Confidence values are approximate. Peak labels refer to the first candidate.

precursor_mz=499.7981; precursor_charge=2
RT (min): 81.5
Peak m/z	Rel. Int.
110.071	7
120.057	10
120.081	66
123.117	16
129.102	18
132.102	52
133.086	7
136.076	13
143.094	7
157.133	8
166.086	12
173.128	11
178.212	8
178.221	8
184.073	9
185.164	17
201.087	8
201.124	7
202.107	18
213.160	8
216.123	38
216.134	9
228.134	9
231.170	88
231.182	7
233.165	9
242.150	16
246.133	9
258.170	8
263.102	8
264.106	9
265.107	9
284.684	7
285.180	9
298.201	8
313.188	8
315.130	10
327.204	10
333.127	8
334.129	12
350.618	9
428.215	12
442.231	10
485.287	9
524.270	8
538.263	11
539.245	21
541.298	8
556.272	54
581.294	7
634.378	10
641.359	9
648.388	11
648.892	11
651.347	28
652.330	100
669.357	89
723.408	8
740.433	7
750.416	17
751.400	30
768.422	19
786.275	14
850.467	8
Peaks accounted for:
132.102: y(1) +I
231.170: y(2) +V
242.150: b(2) +QL
313.188: b(3) +A
442.231: b(4) +E
556.272: b(5) +N
669.357: b(6) +L
768.422: b(7) +V
213.160: y(2)-H2O
538.263: b(5)-H2O
539.245: b(5)-NH3
651.347: b(6)-H2O
652.330: b(6)-NH3
750.416: b(7)-H2O
751.400: b(7)-NH3
850.467: b(8)-NH3
641.359: a(6)
740.433: a(7)
201.087: internal AE
228.134: internal NL
315.130: internal AEN
327.204: internal NLV
428.215: internal LAEN
Peptide: QLAENLVVI
ID confidence: 99%
Modified residues: none
Elemental formula: C45H79N11O14
Monoisotopic mass: 997.5808 Da
Explained intensity: 56%
Cleavages seen: 7 of 8
Protein: Actin-related protein 10 (ACTR10, Q9NZ32)

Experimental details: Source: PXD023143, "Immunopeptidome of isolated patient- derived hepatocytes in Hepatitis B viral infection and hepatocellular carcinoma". The sample derives from Homo sapiens. A protease was not used on the sample before the peptides were measured. These are HCD spectra acquired on Orbitrap Fusion Lumos.